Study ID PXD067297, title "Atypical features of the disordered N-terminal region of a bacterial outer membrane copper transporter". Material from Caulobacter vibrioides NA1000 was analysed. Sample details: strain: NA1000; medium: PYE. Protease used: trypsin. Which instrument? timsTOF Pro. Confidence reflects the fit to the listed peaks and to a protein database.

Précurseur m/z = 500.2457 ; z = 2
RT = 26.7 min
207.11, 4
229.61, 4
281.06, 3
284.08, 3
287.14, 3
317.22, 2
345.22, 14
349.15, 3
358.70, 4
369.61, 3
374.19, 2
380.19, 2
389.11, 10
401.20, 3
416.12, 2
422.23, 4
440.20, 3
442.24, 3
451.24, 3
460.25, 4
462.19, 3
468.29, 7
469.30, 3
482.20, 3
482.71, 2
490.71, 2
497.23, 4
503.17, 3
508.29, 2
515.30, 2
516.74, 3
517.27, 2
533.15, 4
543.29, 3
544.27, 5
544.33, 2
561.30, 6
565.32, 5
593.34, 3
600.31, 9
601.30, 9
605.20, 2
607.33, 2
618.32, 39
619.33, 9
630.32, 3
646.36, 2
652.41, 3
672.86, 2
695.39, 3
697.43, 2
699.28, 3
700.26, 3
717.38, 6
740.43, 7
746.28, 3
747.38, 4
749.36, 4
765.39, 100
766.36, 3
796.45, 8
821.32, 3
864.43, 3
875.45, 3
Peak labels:
* 207.11 = a2+
* 345.22 = y3+
* 374.19 = y7-H2O++
* 442.24 = y4-H2O+
* 460.25 = y4+
* 543.29 = y5-H2O+
* 544.27 = y5-NH3+
* 561.30 = y5+
* 600.31 = y6-H2O+
* 618.32 = y6+
* 747.38 = y7-H2O+
* 765.39 = y7+
Match: AYFGTDGIR
Posterior probability: 0.99
Other contenders: none in contention
Mass error: -5.3 ppm
Backbone bonds with an ion: 5 of 8
Neutral mass: 998.477 Da
Residues whose order the peaks leave open: A1-Y2, G7-R9